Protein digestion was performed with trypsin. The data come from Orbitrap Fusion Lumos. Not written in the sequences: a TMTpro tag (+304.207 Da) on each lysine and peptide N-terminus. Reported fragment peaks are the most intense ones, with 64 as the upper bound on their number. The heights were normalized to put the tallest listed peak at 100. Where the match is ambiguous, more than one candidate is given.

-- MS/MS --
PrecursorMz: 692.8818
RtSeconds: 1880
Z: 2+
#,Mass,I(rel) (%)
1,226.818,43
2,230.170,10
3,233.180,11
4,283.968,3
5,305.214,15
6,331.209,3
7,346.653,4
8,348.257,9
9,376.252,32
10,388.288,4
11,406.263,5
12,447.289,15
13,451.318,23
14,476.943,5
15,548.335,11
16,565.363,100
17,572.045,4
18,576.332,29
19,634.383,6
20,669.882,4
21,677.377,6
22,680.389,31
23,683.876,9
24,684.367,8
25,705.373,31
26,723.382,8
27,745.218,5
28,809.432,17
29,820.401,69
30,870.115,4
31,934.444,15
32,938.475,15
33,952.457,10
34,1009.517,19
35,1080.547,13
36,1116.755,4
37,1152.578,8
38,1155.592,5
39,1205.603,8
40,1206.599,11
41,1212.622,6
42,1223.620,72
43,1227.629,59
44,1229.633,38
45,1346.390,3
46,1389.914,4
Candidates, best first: {"AAEEN(deam)NK": "99%"}
Error: -0.0 ppm
Explained intensity: 56%
Bonds covered: 6 of 6
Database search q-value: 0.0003
From protein: Ribosome-binding ATPase YchF (ychF, Q6MJR2)
Residues: 229-235
Taxon: Bdellovibrio bacteriovorus
Neutral mass: 1383.749 Da
Residues whose order the peaks leave open: none
Assignments: y1 at 451.318, y2 at 565.363, y3 at 680.389, y4 at 809.432, y5 at 938.475, y6 at 1009.517, b1 at 376.252, b2 at 447.289, b3 at 576.332, b4 at 705.373, b5 at 820.401, b6 at 934.444, a1 at 348.257, a3 at 548.335, a4 at 677.377, precursor-H2O^2 at 683.876, precursor-NH3^2 at 684.367, tag ion at 305.214